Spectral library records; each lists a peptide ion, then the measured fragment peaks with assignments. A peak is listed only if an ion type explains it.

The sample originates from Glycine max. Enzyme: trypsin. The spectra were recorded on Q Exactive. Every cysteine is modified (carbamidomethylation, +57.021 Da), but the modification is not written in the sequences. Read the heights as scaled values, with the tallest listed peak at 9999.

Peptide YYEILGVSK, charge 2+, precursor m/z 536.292
m_z=84.045 abundance=1067 ann=imm(E-H2O)
m_z=84.081 abundance=803 ann=imm(K-NH3)
m_z=86.097 abundance=6039 ann=imm(L/I)
m_z=102.056 abundance=602 ann=imm(E)
m_z=129.103 abundance=1344 ann=y1-H2O
m_z=130.087 abundance=521 ann=y1-NH3
m_z=136.076 abundance=9999 ann=imm(Y)
m_z=147.113 abundance=508 ann=y1
m_z=187.108 abundance=233 ann=y4-NH3^2
m_z=216.134 abundance=456 ann=y2-H2O
m_z=234.145 abundance=1254 ann=y2
m_z=299.139 abundance=2097 ann=a2
m_z=327.134 abundance=298 ann=b2
m_z=390.236 abundance=723 ann=y4
m_z=503.319 abundance=532 ann=y5
m_z=616.403 abundance=259 ann=y6
m_z=745.446 abundance=305 ann=y7
Conf.: near certain, 99%

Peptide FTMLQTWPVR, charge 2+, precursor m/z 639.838
m_z=101.072 abundance=809 ann=imm(Q)
m_z=104.053 abundance=5014 ann=imm(M)
m_z=120.081 abundance=9999 ann=imm(F)
m_z=159.092 abundance=2824 ann=imm(W)
m_z=169.134 abundance=714 ann=internal-PV-CO
m_z=175.119 abundance=2063 ann=y1
m_z=197.128 abundance=953 ann=internal-PV
m_z=221.129 abundance=2337 ann=a2
m_z=231.113 abundance=3303 ann=b2-H2O
m_z=249.124 abundance=1987 ann=b2
m_z=354.212 abundance=1858 ann=y3-NH3
m_z=371.240 abundance=1795 ann=y3
m_z=658.365 abundance=911 ann=y5
m_z=786.420 abundance=2134 ann=y6
m_z=899.500 abundance=1832 ann=y7
m_z=1030.542 abundance=820 ann=y8
Conf.: near certain, 99%

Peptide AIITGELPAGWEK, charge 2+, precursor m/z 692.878
m_z=102.056 abundance=937 ann=imm(E)
m_z=129.102 abundance=3635 ann=y1-H2O
m_z=130.086 abundance=986 ann=y1-NH3
m_z=147.113 abundance=2737 ann=y1
m_z=157.133 abundance=9999 ann=a2
m_z=159.091 abundance=1797 ann=imm(W)
m_z=185.129 abundance=8105 ann=b2
m_z=226.118 abundance=1816 ann=internal-PAG
m_z=258.144 abundance=568 ann=y2-H2O
m_z=276.155 abundance=751 ann=y2
m_z=288.119 abundance=2649 ann=internal-TGE
m_z=462.234 abundance=654 ann=y3
m_z=519.259 abundance=1606 ann=y4
m_z=541.238 abundance=1048 ann=internal-PAGWE
m_z=585.324 abundance=562 ann=b6
m_z=687.348 abundance=6674 ann=y6
m_z=800.430 abundance=895 ann=y7
m_z=986.491 abundance=566 ann=y9
m_z=1087.530 abundance=1021 ann=y10
Conf.: near certain, 99%